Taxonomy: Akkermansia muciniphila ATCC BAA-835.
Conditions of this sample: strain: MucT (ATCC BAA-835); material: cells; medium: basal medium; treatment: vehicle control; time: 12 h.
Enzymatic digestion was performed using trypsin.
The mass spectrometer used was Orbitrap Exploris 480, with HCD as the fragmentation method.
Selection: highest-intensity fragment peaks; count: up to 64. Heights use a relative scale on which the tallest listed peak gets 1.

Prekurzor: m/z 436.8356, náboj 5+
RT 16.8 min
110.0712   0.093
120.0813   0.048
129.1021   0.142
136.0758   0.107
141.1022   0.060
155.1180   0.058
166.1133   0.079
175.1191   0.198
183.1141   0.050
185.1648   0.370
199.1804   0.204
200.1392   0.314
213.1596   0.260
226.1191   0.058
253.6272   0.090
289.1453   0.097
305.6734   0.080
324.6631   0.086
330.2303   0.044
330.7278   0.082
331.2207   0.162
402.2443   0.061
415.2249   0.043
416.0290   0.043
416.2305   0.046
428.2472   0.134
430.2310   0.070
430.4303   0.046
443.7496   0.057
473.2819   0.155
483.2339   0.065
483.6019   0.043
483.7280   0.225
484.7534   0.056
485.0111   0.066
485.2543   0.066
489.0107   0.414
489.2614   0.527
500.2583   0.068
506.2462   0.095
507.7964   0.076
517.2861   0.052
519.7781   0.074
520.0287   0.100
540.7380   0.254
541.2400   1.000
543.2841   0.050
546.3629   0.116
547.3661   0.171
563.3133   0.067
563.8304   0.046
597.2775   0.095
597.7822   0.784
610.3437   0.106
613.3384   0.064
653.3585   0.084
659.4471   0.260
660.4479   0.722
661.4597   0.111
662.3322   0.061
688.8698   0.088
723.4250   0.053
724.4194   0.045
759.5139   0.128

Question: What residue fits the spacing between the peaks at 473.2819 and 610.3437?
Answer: It works out to 137.0618, which fits histidine (H) (residue mass 137.0589).

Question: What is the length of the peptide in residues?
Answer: 18 residues long.

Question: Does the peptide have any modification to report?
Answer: No.

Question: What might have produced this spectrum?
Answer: NIPRDHAAYQKYLHAQVR (very strong, 99%)

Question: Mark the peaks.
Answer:
- a2, 200.1392
- y1, 175.1191
- y4, 473.2819
- immonium Y, 136.0758
- y5, 610.3437
- immonium H, 110.0712
- y11^2+, 688.8698
- y10^2+, 653.3585
- y5^2+, 305.6734
- y8^2+, 507.7964
- y9-17^2+, 563.3133
- y3, 402.2443
- y7^2+, 443.7496
- y6, 723.4250

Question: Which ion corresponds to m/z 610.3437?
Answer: Peak at m/z 610.3437, assigned y5: the last 5 residues (HAQVR), charge 1+.

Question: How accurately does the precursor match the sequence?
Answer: A theoretical m/z of 436.8353 puts the error at +0.8 ppm.

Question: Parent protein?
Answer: alpha-L-fucosidase (Amuc_0010, B2UL68), residues 247 to 264.

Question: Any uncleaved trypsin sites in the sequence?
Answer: 2 left uncut: after R4 and K11.